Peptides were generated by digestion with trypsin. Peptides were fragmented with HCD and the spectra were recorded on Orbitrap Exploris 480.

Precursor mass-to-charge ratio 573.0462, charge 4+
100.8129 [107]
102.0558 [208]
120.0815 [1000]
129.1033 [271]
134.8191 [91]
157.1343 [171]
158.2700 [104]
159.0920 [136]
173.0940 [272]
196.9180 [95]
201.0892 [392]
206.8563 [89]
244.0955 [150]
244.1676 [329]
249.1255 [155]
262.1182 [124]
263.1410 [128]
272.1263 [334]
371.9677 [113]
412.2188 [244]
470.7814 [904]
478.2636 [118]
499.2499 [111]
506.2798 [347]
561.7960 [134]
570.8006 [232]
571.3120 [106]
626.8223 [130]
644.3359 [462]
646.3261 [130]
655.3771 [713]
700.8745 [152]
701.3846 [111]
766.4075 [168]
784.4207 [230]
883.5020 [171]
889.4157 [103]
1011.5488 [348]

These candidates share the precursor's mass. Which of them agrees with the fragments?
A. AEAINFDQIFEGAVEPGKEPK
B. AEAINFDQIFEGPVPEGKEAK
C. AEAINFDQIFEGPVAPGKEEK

Answer A: AEAINFDQIFEGAVEPGKEPK.

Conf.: 99%
Matched peaks:
244.1676,y2
655.3771,y6
784.4207,y7
883.5020,y8
1011.5488,y10
506.2798,y10^2
570.8006,y11^2
644.3359,y12^2
700.8745,y13^2
201.0892,b2
272.1263,b3
499.2499,b5
646.3261,b6
889.4157,b8
129.1033,y1-H2O
766.4075,y7-H2O
561.7960,y11-H2O^2
173.0940,a2
244.0955,internal DQ
262.1182,internal NF
412.2188,internal EPGK
102.0558,immonium E
120.0815,immonium F